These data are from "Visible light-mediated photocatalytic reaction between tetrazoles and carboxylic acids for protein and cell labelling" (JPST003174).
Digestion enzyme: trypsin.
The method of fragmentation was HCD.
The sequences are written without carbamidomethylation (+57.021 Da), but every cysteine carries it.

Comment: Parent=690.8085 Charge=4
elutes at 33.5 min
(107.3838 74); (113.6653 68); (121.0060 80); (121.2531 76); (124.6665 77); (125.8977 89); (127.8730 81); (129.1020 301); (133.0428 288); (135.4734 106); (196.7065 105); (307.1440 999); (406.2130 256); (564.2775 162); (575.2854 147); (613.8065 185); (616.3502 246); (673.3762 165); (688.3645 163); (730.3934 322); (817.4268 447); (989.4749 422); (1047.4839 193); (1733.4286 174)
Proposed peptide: IKDAM(+15.99)ICAGASGVSSCM(+15.99)GDSGGPLVCK (0.90)
Molecular formula: C109H186N32O41S5
Theoretical neutral mass: 2759.2057 Da
Precursor mass error: -0.3 ppm
Bonds covered: 9 of 26
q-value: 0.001
Order not fixed by the main ion series: I1-M5, C7-M17, G18-D19, P23-L24, C26-K27
Fragment annotation: [(129.10, "y1-H2O"), (133.04, "immonium C(cam)"), (307.14, "y2"), (406.21, "y3"), (575.29, "b5"), (616.35, "y5"), (673.38, "y6"), (688.36, "b6"), (730.39, "y7"), (817.43, "y8"), (989.47, "y10")]